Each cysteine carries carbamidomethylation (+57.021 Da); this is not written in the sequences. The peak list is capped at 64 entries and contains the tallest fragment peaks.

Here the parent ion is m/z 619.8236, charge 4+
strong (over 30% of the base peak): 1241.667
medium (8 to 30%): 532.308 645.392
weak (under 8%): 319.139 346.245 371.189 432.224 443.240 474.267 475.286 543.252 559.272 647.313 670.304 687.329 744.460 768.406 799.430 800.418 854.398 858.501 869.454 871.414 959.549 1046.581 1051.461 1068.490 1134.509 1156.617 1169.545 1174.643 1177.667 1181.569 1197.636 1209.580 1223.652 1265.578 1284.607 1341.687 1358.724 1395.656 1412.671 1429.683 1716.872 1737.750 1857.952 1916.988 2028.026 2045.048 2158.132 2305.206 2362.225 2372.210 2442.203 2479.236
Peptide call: NGFIQSLKDDPSQSTNVLGEAKK 99%
Modifications: none
Formula: C106H174N30O38
Calculated mass: 2475.2605 Da
Precursor error: +1.9 ppm
Intensity explained: 36%
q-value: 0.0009
Source protein: Immunoglobulin G-binding protein A (spa, P38507)
Protein positions: 123-145
Observed mass: 2475.265 Da
Residues the ladder does not order: K8-D10, P11-S12, A21-K23
Marked peaks:
532.308  y5
645.392  y6
2028.026  y19-NH3
2045.048  y19
858.501  y8
1358.724  y13
744.460  y7
1916.988  y18
319.139  b3
959.549  y9
2158.132  y20
1174.643  y11
1046.581  y10
346.245  y3
1716.872  y16
1341.687  y13-NH3
2305.206  y21
475.286  y4
543.252  b5-NH3
371.189  int(LGEA)
2362.225  y22
1412.671  b13-H2O
432.224  b4
647.313  b6

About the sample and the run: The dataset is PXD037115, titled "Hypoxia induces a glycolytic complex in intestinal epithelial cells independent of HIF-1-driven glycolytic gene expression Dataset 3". Sample from Homo sapiens. The study asks how hypoxia promotes glycolysis beyond HIF-1-driven transcription of glycolytic enzymes. Rate-limiting glycolytic enzymes were immunoprecipitated from Caco-2 intestinal epithelial cells kept in normoxia or hypoxia (1% O2), and their interactomes were analysed by mass spectrometry. The enzyme used for digestion was trypsin. Which instrument? Q Exactive. The peak lists were processed by MaxQuant, which moves fragments of known charge to their 1+ m/z.